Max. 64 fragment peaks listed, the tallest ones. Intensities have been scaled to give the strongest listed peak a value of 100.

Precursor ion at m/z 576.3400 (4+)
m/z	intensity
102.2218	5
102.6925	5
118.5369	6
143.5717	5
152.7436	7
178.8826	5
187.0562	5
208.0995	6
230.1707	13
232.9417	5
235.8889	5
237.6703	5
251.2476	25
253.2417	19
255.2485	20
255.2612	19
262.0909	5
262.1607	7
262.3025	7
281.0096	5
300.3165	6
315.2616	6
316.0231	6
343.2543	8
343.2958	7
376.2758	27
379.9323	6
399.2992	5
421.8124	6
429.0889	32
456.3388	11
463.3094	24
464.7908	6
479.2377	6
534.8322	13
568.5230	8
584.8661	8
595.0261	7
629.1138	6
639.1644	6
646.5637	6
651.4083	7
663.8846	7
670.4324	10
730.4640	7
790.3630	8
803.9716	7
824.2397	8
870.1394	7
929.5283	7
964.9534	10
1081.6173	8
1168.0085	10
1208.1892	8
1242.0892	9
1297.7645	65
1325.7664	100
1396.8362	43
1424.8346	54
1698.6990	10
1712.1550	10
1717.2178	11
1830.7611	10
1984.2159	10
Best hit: (tmt)-IIVDELRQEVISTNSK(tmt) (confident, 99%)
Mods: a TMT 6/10/11-plex tag on the N-terminus and a TMT 6/10/11-plex tag on K16
Precursor mass error: -0.0 ppm
Bonds covered: 8 of 15
Neutral mass: 2301.331 Da
Peaks accounted for: 376.28 is y1 | 463.31 is y2 | 343.25 is b1 | 456.34 is b2 | 670.43 is b4 | 534.83 is b7^2 | 1325.77 is b9 | 1424.83 is b10 | 803.97 is b12-H2O^2 | 315.26 is a1 | 1297.76 is a9 | 1396.84 is a10 | 230.17 is whole tag

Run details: Species: Cyprinodon variegatus. Sample details: run type: fraction series; material: liver; sex: male; TMT mix: 5 ethinyl estradiol 100 ng/L pools and 5 solvent control (DMSO) pools; time: 7 days exposure. Proteins were digested with trypsin. MS instrument: LTQ Orbitrap Elite.